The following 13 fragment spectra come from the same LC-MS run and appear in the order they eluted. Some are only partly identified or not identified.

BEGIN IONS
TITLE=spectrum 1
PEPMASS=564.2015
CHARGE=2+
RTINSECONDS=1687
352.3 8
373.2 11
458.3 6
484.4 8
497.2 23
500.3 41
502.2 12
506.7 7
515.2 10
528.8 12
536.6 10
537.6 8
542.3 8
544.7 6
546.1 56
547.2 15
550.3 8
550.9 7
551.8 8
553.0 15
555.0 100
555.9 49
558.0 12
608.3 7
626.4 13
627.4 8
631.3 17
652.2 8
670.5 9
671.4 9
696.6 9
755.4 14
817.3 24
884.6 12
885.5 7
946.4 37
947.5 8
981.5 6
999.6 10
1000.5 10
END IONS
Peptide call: GEGEEEGEEY
ID confidence: confident
Alternatives: none found
Calculated mass: 1126.3938 Da
Precursor mass error: -4.8 ppm
Bonds covered: 5 of 9
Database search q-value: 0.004
Neutral mass: 1126.388 Da
Fragment assignments: 497.2 y4 | 626.4 y5 +E | 755.4 y6 +E | 373.2 b4 | 502.2 b5 +E | 631.3 b6 +E | 817.3 b8 +GE | 946.4 b9 +E | 608.3 y5-H2O | 555.0 precursor-H2O++ | 947.5 b9 iso1

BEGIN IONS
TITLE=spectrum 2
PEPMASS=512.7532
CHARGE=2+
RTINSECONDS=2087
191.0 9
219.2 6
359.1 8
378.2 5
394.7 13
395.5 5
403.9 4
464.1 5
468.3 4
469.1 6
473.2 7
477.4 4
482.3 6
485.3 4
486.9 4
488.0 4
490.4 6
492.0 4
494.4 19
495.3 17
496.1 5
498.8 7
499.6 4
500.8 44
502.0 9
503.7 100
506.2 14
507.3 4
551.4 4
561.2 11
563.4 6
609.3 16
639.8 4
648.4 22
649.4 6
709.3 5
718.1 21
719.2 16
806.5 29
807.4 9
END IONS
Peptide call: AFSASN(+0.98)GLTR
ID confidence: fairly confident
Alternatives: none found
Calculated mass: 1023.4985 Da
Precursor mass error: -6.5 ppm
Bonds covered: 4 of 9
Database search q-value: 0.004
Neutral mass: 1023.492 Da
Fragment assignments: 648.4 y6 | 806.5 y8 +SA | 403.9 y8++ | 477.4 y9++ +F | 219.2 b2 +AF | 464.1 b5 +SAS | 394.7 y8-H2O++ | 359.1 b4-H2O | 191.0 a2 | 561.2 y5 or b6-H2O | 503.7 precursor-H2O++ | 649.4 y6 iso1 | 807.4 y8 iso1

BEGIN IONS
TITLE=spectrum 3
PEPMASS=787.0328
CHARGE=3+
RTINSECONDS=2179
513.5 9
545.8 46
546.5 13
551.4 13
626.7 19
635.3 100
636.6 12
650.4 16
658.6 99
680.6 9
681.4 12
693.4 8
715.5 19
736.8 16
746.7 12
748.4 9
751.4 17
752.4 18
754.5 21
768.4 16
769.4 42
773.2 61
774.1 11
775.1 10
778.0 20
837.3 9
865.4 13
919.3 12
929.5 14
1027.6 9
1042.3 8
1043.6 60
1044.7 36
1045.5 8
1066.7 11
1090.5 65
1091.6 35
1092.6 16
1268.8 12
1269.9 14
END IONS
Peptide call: ASLNHSTAFNPQPQSQMQDTR isolated at M+1
ID confidence: tentative
Alternatives: ASLNHSTAFNPQ(+0.98)PQSQMQDTR [doubtful]; ASLNHSTAFN(+0.98)PQPQSQMQDTR [doubtful]
Neutral mass: 2358.077 Da (M+1 peak)
Fragment assignments for the first candidate: 650.4 y5 | 865.4 y7 +SQ | 1090.5 y9 +PQ | 545.8 y9++ | 715.5 y12++ +NPQ | 929.5 b9 | 1043.6 b10 +N | 1042.3 b19++ | 693.4 b7-H2O | 658.6 y11++ or y17+++ | 1044.7 b10 iso1 | 1091.6 y9 iso1

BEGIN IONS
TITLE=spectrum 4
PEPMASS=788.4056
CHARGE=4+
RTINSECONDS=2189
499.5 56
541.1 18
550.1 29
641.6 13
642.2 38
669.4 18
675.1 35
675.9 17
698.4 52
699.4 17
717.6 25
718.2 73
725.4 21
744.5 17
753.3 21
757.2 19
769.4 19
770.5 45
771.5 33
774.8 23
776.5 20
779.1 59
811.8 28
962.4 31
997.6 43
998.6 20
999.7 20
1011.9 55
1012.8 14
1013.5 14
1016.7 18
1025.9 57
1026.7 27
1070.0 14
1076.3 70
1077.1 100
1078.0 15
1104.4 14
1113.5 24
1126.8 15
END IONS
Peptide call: RKPVATASLSSPSAVHM(+15.99)DAVEPTTPASQAPK isolated at M+3
ID confidence: leaning
Alternatives: none found
Neutral mass: 3149.593 Da (M+3 peak)
Fragment assignments: 698.4 y7 | 997.6 y10 +PTT | 499.5 y10++ | 1126.8 y11 +E | 1025.9 y20++ | 550.1 b11++ | 962.4 b19++ | 675.1 b20+++ +V | 1076.3 b21++ +E | 811.8 b8 or b24-H2O+++ | 1011.9 b20++ or b10 | 699.4 y7 iso1 | 998.6 y10 iso1

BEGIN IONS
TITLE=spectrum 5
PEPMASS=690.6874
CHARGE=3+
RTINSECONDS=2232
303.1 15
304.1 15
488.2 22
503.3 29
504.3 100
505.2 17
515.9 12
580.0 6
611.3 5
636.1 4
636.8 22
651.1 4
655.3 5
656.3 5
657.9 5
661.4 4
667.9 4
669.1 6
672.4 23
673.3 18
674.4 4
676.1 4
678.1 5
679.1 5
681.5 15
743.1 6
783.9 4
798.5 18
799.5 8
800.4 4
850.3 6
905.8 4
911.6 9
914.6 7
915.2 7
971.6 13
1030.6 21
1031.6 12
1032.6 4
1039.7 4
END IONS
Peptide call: KLETNPDIKPSN(+0.98)VEPMEK
ID confidence: tentative
Alternatives: KLETNPDIKPSNVEPMEK isolated at M+1 [doubtful]
Neutral mass: 2069.040 Da
Fragment assignments for the first candidate: 504.3 y4 | 636.8 y11++ | 743.1 y13++ +PD | 915.2 y16++ +ETN | 971.6 y17++ +L | 798.5 b7 | 911.6 b8 +I | 1039.7 b9 +K | 783.9 b14++ | 505.2 y4 iso1 | 799.5 b7 iso1

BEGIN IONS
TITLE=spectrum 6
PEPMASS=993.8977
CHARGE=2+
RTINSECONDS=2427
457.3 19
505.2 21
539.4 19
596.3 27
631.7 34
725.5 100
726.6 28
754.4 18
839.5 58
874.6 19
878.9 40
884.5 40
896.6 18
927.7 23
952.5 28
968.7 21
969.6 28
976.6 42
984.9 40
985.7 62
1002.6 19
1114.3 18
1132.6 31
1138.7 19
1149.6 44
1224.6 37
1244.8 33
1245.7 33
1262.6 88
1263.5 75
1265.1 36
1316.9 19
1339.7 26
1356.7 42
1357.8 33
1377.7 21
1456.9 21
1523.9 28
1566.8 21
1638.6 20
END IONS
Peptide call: TGDEEVNQEFINM(+15.99)NESD
ID confidence: fairly confident
Alternatives: none found
Calculated mass: 1985.7796 Da
Precursor mass error: +0.6 ppm
Bonds covered: 5 of 16
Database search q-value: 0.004
Neutral mass: 1985.781 Da
Fragment assignments: 725.5 y6 | 1356.7 y11 | 631.7 b6 | 1002.6 b9 +NQE | 1149.6 b10 +F | 1262.6 b11 +I | 1523.9 b13 +NM(+15.99) | 1339.7 y11-NH3 | 1566.8 y13-H2O | 1132.6 b10-NH3 | 1244.8 b11-H2O | 984.9 precursor-H2O++ | 726.6 y6 iso1 | 1263.5 b11 iso1 | 1357.8 y11 iso1

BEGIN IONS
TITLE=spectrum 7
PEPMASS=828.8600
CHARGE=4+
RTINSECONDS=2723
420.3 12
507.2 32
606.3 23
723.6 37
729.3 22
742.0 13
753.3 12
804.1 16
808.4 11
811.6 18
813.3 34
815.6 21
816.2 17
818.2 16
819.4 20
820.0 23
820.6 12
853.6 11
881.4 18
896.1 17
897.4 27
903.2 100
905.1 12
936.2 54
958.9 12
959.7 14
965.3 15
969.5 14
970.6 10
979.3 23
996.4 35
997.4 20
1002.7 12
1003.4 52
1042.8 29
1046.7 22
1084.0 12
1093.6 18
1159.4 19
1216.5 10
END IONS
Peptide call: RGHN(+0.98)DGEDSLTHTDVSSFQTMDQM(+15.99)VSNMR
ID confidence: doubtful
Alternatives: RGHNDGEDSLTHTDVSSFQ(+0.98)TMDQM(+15.99)VSNMR [doubtful]; RGHNDGEDSLTHTDVSSFQTMDQM(+15.99)VSNMR isolated at M+1 [doubtful]
Neutral mass: 3311.411 Da
Fragment assignments for the first candidate: 420.3 y3 +NMR | 507.2 y4 +S | 606.3 y5 +V | 753.3 y6 +M(+15.99) | 881.4 y7 +Q | 996.4 y8 +D | 969.5 b9 | 1042.8 b19++ | 1093.6 b20++ +T | 1159.4 b21++ +M | 903.2 b24+++ +DQM(+15.99) | 936.2 b25+++ +V | 965.3 b26+++ +S | 1003.4 b27+++ +N | 979.3 b18++ or y8-NH3 | 1216.5 b22++ or y21++ | 970.6 b9 iso1 | 997.4 y8 iso1

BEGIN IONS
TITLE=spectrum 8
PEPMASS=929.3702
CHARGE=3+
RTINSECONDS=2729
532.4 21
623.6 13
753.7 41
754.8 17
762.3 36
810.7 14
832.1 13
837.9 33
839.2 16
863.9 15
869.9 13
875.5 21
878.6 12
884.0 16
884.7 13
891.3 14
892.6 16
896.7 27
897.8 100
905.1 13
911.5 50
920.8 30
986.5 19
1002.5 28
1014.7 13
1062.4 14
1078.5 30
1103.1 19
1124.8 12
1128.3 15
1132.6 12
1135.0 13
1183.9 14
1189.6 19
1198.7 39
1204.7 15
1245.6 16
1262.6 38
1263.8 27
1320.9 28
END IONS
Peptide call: TGDEEVNQEFINM(+15.99)NESDAHAFDEE
ID confidence: leaning
Alternatives: none found
Neutral mass: 2785.089 Da
Fragment assignments: 1078.5 y18++ | 1128.3 y19++ +V | 532.4 b5 | 1002.5 b9 | 1262.6 b11 +FI | 762.3 b13++ +NM(+15.99) | 1124.8 b20++ | 1132.6 b10-NH3 | 753.7 b13-H2O++ | 810.7 b14-H2O++ or y14-H2O++ | 884.0 b15++ or y15-H2O++ | 1245.6 y11-H2O or b11-NH3

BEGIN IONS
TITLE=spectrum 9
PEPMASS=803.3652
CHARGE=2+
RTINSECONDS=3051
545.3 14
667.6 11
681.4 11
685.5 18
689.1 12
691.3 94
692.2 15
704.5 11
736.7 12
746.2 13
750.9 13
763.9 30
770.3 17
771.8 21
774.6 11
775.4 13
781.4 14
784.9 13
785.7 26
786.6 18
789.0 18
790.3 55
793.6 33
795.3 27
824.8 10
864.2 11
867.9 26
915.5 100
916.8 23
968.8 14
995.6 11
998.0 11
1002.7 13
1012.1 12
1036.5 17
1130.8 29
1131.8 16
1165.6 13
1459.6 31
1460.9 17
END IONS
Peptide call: EVLVEDMVSQEEAQ
ID confidence: confident
Alternatives: none found
Calculated mass: 1604.7240 Da
Precursor mass error: -5.1 ppm
Bonds covered: 7 of 13
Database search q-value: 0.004
Neutral mass: 1604.716 Da
Fragment assignments: 691.3 y6 | 790.3 y7 +V | 1036.5 y9 +DM | 1165.6 y10 +E | 685.5 b6 | 915.5 b8 +MV | 1002.7 b9 +S | 1459.6 b13 | 692.2 y6 iso1

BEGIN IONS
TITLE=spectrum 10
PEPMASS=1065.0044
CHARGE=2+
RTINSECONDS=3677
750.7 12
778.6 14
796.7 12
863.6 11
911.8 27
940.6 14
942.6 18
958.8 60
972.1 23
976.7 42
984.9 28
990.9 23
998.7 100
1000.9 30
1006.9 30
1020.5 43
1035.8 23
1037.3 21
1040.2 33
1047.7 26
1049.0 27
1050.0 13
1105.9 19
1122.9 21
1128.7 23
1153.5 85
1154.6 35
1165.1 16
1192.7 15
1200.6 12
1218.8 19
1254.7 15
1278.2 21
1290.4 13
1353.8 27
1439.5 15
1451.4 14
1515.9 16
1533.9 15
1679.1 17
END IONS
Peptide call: TLSSSTQASIEIDSLYEGID
ID confidence: fairly confident
Alternatives: none found
Calculated mass: 2128.0059 Da
Precursor mass error: -5.5 ppm
Bonds covered: 7 of 19
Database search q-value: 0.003
Neutral mass: 2127.994 Da
Fragment assignments: 796.7 y7 | 911.8 y8 +D | 1153.5 y10 +EI | 1353.8 y12 +SI | 863.6 b9 | 976.7 b10 +I | 1105.9 b11 +E | 1218.8 b12 +I | 1533.9 b15 +DSL | 778.6 y7-H2O | 958.8 b10-H2O | 1515.9 b15-H2O | 1679.1 b16-H2O | 1154.6 y10 iso1

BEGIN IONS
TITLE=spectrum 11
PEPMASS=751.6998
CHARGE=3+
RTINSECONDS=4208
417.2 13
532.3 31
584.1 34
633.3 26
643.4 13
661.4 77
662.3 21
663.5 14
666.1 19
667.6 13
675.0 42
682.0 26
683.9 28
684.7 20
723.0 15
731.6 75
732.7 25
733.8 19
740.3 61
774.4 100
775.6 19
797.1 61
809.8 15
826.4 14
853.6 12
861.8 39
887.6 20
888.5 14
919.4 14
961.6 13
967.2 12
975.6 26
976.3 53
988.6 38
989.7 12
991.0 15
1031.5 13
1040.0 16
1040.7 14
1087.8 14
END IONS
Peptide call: EHQLEN(+0.98)GEEVVTLLEDLER
ID confidence: fairly confident
Alternatives: EHQ(+0.98)LENGEEVVTLLEDLER [doubtful]
Calculated mass: 2252.0808 Da
Precursor mass error: -1.4 ppm
Bonds covered: 10 of 18
Neutral mass: 2252.078 Da
Fragment assignments for the first candidate: 417.2 y3 +LER | 532.3 y4 +D | 661.4 y5 +E | 774.4 y6 +L | 887.6 y7 +L | 988.6 y8 +T | 1087.8 y9 +V | 723.0 y12++ +EEV | 584.1 b10++ | 633.3 b11++ +V | 683.9 b12++ +T | 740.3 b13++ +L | 797.1 b14++ +L | 861.8 b15++ +E | 975.6 b17++ +DL | 1040.0 b18++ +E | 643.4 y5-H2O | 675.0 b12-H2O++ | 731.6 b13-H2O++ | 662.3 y5 iso1 | 775.6 y6 iso1 | 888.5 y7 iso1 | 989.7 y8 iso1

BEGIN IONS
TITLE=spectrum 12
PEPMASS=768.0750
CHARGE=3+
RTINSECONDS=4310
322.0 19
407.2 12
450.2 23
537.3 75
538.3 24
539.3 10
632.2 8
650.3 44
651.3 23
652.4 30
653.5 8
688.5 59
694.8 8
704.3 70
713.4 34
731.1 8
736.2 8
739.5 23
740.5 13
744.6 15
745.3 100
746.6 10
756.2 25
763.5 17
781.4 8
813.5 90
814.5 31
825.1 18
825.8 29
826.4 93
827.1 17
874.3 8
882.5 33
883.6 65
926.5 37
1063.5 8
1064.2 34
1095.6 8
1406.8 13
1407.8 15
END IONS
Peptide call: LVVGGLLSPEEDQ(+0.98)SLLLSQFR isolated at M+1
ID confidence: fairly confident
Alternatives: none found
Calculated mass: 2300.2264 Da
Bonds covered: 9 of 20
Neutral mass: 2301.203 Da (M+1 peak)
Fragment assignments: 322.0 y2 +FR | 450.2 y3 +Q | 537.3 y4 +S | 650.3 y5 +L | 763.5 y6 +L | 781.4 y13++ | 825.8 y14++ +S | 652.4 b7 | 739.5 b8 +S | 713.4 b14++ | 826.4 b16++ +LL | 926.5 b18++ +LS | 1064.2 b20++ +QF | 1407.8 b14-H2O | 704.3 b14-H2O++ | 538.3 y4 iso1 | 651.3 y5 iso1 | 653.5 b7 iso1 | 740.5 b8 iso1

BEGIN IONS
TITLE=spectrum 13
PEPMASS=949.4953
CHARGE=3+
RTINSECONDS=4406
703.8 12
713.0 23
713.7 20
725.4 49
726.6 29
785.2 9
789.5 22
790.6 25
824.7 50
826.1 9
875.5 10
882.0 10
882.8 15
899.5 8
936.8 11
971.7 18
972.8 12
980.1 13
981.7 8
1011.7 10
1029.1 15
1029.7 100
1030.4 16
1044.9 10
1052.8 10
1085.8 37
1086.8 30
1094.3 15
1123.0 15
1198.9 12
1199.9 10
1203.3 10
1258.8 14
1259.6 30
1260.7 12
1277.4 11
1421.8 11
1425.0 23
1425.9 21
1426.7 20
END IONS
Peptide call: VSDKVM(+15.99)IPQDEYPEINFVGLLIGPR isolated at M+1
ID confidence: leaning
Alternatives: VSDKVM(+15.99)IPQDEYPEIN(+0.98)FVGLLIGPR [doubtful]
Neutral mass: 2845.464 Da (M+1 peak)
Fragment assignments for the first candidate: 971.7 y9 | 1085.8 y10 +N | 1198.9 y11 +I | 1425.0 y13 +PE | 713.0 y13++ | 1029.1 y18++ | 789.5 b7 | 1258.8 b11 | 1421.8 b12 +Y | 1011.7 b17++ | 1259.6 b22++ | 824.7 y8 or b14++ | 972.8 y9 iso1 | 1086.8 y10 iso1 | 1199.9 y11 iso1 | 1425.9 y13 iso1

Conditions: This one is from Homo sapiens. The digesting enzyme was trypsin. Tandem mass spectra were obtained on LTQ Orbitrap Velos by means of CID fragmentation. Fragment tolerance: 0.5 m/z.